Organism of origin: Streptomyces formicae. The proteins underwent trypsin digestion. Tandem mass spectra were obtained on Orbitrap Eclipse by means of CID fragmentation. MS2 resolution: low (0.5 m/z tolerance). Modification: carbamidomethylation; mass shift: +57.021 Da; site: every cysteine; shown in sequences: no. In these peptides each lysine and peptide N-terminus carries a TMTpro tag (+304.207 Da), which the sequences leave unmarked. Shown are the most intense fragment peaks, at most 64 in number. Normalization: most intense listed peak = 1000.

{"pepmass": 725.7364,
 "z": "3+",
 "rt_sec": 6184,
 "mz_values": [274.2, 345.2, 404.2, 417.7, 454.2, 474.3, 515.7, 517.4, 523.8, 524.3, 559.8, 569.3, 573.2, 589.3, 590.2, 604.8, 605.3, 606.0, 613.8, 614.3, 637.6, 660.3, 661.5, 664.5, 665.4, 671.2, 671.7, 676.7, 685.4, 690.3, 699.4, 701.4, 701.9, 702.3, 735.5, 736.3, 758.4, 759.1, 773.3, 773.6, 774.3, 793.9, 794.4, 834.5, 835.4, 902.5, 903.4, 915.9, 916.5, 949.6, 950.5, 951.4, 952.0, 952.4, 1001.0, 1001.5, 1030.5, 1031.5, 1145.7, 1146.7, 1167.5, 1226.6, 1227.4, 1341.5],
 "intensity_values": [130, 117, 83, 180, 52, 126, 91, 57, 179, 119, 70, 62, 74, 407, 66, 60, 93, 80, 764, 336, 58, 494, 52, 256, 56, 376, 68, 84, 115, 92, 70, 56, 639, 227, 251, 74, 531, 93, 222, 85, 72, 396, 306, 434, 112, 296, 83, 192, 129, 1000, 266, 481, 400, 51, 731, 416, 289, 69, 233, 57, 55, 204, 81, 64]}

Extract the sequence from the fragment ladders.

For precursor m/z 725.7364 and charge 3+: neutral mass 2174.187 Da.

y ions, from the C-terminus, starting at water plus a proton (19.018):
y2 274.2: +255.2 = possibly R + V
y3 345.2: +71.0 = A
y4 474.3: +129.1 = E
y5 589.3: +115.0 = D
y6 660.3: +71.0 = A
y7 773.3: +113.0 = L/I
y8 902.5: +129.2 = E
y9 1030.5: +128.0 = Q
y11 1226.6: +196.1 = possibly P + V
Last y ion to whole peptide (MH+): 948.6 = a gap, left open

The b-ion series, read from the N-terminus, with a start of 1.007 (one proton):
b1 404.2: +403.2 = V with the terminal +304.21
b2 517.4: +113.2 = L/I
b3 664.5: +147.1 = F
b4 735.5: +71.0 = A
b5 834.5: +99.0 = V
b6 949.6: +115.1 = D
b8 1145.7: +196.1 = possibly P + V

The steps fix VLFAVD<gap 196.1>QELADEA<gap 255.2>, where a mass stands for residues that they leave open. Mass does not tell L from I, so L stands for either.

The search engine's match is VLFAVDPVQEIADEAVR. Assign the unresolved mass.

Gap 196.1 -> PV (196.121)
Gap 255.2 -> VR (255.170)
Its calculated mass is 2174.191 Da, and the precursor gives 2174.187.

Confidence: very high, 99%
Assigned peaks:
274.2: y2
345.2: y3
404.2: b1
417.7: b5(2+)
474.3: y4
515.7: y9(2+)
517.4: b2
523.8: b7(2+)
589.3: y5
590.2: y5 M+1
604.8: y11-H2O(2+)
613.8: y11(2+)
637.6: b9(2+)
660.3: y6
661.5: y6 M+1
664.5: b3
665.4: b3 M+1
671.2: y12(2+)
701.9: b10(2+)
735.5: b4
736.3: b4 M+1
758.4: b11(2+)
773.3: y7
793.9: b12(2+)
834.5: b5
835.4: b5 M+1
902.5: y8
903.4: y8 M+1
915.9: b14(2+)
949.6: b6
950.5: b6 M+1
951.4: b15(2+)
1001.0: b16(2+)
1030.5: y9
1031.5: y9 M+1
1145.7: b8
1146.7: b8 M+1
1226.6: y11
1227.4: y11 M+1